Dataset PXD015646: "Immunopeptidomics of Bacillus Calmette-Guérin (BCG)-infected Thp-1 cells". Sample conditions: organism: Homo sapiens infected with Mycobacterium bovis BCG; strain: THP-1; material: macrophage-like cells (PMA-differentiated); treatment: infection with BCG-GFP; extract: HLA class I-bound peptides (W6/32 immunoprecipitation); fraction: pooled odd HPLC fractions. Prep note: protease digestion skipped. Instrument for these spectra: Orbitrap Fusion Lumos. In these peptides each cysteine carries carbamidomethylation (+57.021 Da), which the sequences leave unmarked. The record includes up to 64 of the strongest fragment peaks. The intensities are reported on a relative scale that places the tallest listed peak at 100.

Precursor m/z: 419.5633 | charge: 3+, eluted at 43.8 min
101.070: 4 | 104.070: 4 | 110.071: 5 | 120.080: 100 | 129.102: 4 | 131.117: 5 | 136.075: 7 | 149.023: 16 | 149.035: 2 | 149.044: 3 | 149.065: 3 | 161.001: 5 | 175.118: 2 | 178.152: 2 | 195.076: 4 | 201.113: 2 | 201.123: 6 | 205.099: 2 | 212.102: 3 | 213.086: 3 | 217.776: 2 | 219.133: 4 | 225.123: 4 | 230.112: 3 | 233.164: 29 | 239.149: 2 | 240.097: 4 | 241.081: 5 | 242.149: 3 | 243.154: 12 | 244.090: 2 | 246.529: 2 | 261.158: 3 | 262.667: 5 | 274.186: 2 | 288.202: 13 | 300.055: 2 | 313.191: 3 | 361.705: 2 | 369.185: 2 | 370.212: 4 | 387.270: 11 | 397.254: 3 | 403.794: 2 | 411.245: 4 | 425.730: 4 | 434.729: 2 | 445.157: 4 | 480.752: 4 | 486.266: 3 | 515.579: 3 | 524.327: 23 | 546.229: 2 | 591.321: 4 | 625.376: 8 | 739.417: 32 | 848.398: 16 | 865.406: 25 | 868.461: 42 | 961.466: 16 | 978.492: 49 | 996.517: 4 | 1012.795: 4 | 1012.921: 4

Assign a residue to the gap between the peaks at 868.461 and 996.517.
Measured gap 128.056 versus residue mass 128.059: a match to glutamine (Q).

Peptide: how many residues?
10 residues long.

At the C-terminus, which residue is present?
L/I, that is, leucine or isoleucine.

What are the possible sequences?
1) FLQENTHVRL, 99%

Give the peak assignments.
288.202 is y2, 387.270 is y3, 524.327 is y4, 262.667 is y4^2, 625.376 is y5, 313.191 is y5^2, 739.417 is y6, 370.212 is y6^2, 868.461 is y7, 434.729 is y7^2, 996.517 is y8, 261.158 is b2, 425.730 is y7-18^2, 233.164 is a2, 242.149 is internal LQ, 244.090 is internal EN, 101.070 is Q immonium, 110.071 is H immonium, 120.080 is F immonium